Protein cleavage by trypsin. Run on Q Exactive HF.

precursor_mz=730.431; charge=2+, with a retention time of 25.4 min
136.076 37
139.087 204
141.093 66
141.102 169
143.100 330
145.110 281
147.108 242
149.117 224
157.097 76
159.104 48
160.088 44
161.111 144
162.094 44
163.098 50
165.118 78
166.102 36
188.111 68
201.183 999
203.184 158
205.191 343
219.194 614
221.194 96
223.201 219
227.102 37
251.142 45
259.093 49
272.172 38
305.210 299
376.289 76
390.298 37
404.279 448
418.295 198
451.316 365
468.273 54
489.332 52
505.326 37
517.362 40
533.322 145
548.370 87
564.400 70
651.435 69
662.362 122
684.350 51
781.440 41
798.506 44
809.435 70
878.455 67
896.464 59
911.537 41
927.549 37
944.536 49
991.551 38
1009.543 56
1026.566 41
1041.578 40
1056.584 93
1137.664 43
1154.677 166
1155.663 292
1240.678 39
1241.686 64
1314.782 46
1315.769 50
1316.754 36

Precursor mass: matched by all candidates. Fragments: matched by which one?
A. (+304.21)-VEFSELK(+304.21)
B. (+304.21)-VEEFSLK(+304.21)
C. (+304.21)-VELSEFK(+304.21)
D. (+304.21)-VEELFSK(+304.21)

Answer: B

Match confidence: 99%
Identified fragments:
305.21  tag ion
376.29  a1
404.28  b1
451.32  y1
505.33  a2
533.32  b2
564.40  y2
651.44  y3
662.36  b3
781.44  a4
798.51  y4
809.44  b4
878.46  b5-H2O
896.46  b5
927.55  y5
991.55  b6-H2O
1009.54  b6
1056.58  y6